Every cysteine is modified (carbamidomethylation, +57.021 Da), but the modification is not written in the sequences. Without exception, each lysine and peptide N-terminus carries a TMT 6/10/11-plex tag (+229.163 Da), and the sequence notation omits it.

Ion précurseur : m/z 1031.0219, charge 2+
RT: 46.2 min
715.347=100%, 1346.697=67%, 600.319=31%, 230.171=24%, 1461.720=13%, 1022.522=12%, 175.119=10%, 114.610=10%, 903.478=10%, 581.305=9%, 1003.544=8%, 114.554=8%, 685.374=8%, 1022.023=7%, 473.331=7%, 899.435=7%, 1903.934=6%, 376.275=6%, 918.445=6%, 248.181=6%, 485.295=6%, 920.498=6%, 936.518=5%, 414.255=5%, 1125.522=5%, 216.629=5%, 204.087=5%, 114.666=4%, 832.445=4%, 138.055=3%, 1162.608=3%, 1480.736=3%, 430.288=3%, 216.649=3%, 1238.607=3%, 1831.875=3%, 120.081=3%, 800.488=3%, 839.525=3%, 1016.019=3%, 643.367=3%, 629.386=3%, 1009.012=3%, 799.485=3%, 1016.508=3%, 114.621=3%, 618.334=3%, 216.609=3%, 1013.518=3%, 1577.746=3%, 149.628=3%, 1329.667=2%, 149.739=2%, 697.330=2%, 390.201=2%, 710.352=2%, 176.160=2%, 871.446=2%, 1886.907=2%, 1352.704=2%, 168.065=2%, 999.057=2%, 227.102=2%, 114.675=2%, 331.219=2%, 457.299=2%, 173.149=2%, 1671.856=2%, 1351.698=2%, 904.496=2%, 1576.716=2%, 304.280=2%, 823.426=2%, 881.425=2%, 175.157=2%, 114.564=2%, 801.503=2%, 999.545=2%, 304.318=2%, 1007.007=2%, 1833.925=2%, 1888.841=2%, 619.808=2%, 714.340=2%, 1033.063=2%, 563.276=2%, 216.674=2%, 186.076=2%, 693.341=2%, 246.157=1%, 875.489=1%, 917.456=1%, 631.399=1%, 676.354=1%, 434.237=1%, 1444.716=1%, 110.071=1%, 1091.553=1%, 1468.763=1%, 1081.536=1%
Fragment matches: 120.081 imm F; 175.119 y1; 227.102 internal-PE; 230.171 tag ion; 246.157 y2; 390.201 internal-LEF; 414.255 b2; 434.237 y4; 457.299 a3; 485.295 b3; 581.305 y5; 600.319 b4; 697.330 b5-18; 710.352 y6; 715.347 b5; 823.426 y7; 881.425 b7-18; 899.435 b7; 936.518 y8; 1022.023 precursor-18^2; 1022.522 precursor-17^2; 1125.522 b9; 1162.608 y10; 1238.607 b10; 1329.667 y12-17; 1346.697 y12; 1351.698 b11; 1352.704 b11 iso1; 1444.716 y13-17; 1461.720 y13; 1480.736 b12; 1886.907 b16
Leading candidate: PSADDPSPELLEFTSAR
Confidence: 0.99
Mods: only the fixed ones
Calculated mass: 2060.0265 Da
Share of listed intensity explained: 62%
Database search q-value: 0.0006
Precursor neutral mass: 2060.029 Da
Residues the ladder does not order: P1-S2, P6-S7, P8-E9, T14-S15

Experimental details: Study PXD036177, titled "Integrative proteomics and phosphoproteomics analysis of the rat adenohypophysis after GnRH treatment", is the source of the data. The sample originates from Rattus norvegicus. The sample: material: adenohypophysis; multiplexed conditions: negative control and GnRH (gonadorelin) treated. The enzyme used for digestion was trypsin. MS2 spectra: HCD, acquired on Q Exactive HF.